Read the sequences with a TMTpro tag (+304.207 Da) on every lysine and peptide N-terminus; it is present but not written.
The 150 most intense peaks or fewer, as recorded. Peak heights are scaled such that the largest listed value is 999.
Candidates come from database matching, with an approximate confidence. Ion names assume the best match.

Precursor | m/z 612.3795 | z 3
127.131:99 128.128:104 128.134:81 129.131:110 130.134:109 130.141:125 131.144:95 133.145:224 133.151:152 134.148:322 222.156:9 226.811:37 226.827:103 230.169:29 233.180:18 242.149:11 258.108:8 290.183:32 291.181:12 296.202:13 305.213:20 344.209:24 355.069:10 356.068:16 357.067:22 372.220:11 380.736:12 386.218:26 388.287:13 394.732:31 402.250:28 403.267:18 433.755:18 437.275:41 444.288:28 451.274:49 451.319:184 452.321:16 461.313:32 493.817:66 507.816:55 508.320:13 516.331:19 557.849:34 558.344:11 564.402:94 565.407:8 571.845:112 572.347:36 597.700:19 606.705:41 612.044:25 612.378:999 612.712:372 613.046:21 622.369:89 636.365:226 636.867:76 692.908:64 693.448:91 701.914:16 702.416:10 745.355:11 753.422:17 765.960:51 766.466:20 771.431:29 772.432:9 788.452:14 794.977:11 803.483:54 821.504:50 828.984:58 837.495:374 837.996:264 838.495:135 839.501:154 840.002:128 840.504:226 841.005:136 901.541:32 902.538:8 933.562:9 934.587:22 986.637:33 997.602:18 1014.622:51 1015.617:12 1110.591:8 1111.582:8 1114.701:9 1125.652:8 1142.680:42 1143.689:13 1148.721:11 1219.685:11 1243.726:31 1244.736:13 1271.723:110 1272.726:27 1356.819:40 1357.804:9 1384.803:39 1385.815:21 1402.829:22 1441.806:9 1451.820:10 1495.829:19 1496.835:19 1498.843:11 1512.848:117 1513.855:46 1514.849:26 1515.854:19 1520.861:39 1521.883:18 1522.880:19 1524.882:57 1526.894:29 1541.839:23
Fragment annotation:
m/z 451.319: y1 +K
m/z 564.402: y2 +I
m/z 693.448: y3 +E
m/z 821.504: y4 +Q
m/z 934.587: y5 +L
m/z 1148.721: y7 +TL
m/z 461.313: b1 +R
m/z 344.209: b3(2+) +PE
m/z 788.452: b4 +T
m/z 394.732: b4(2+)
m/z 901.541: b5 +L
m/z 451.274: b5(2+)
m/z 1014.622: b6 +L
m/z 507.816: b6(2+)
m/z 1142.680: b7 +Q
m/z 571.845: b7(2+)
m/z 1271.723: b8 +E
m/z 636.365: b8(2+)
m/z 1384.803: b9 +I
m/z 692.908: b9(2+)
m/z 402.250: y4-H2O(2+)
m/z 771.431: b4-NH3
m/z 386.218: b4-NH3(2+)
m/z 997.602: b6-NH3
m/z 1125.652: b7-NH3
m/z 1243.726: a8
m/z 1356.819: a9
m/z 606.705: precursor-NH3(3+)
m/z 612.378: precursor(3+)
m/z 242.149: internal LQ
m/z 258.108: internal QE
m/z 305.213: tag ion
m/z 127.131: reporter
m/z 128.128: reporter
m/z 128.134: reporter
m/z 129.131: reporter
m/z 130.134: reporter
m/z 130.141: reporter
m/z 131.144: reporter
m/z 133.145: reporter
m/z 133.151: reporter
m/z 134.148: reporter
m/z 452.321: y1 isotope
m/z 508.320: b6(2+) isotope
m/z 565.407: y2 isotope
m/z 572.347: b7(2+) isotope
m/z 612.712: precursor(3+) isotope
m/z 613.046: precursor(3+) 2nd isotope
m/z 636.867: b8(2+) isotope
m/z 772.432: b4-NH3 isotope
m/z 902.538: b5 isotope
m/z 1015.617: b6 isotope
m/z 1143.689: b7 isotope
m/z 1244.736: a8 isotope
m/z 1272.726: b8 isotope
m/z 1385.815: b9 isotope
Best match: RPETLLQEIK
ID confidence: high, 99%
Molecular formula: C70[13C]14H145N17[15N]4O23
Calculated monoisotopic mass: 1834.1173 Da
Backbone bonds with an ion: 8 of 9
From protein: PLD phosphodiesterase domain-containing protein (Bd3603, Q6MHE6)
Measured neutral mass: 1834.117 Da
Order not fixed by the main ion series: P2-E3

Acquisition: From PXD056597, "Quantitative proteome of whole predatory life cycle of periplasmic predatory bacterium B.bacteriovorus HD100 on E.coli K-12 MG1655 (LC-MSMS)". Sample from Bdellovibrio bacteriovorus HD100. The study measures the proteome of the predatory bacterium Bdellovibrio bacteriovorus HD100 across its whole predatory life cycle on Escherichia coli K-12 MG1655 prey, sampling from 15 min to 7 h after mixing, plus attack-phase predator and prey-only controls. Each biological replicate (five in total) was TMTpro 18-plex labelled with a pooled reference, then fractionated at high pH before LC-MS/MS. Recorded for this sample: strain: HD100 and K-12 MG1655; material: cell pellet; genotype: wild type; medium: Ca/HEPES buffer. Digestion: trypsin. The peptides were measured on Orbitrap Fusion Lumos.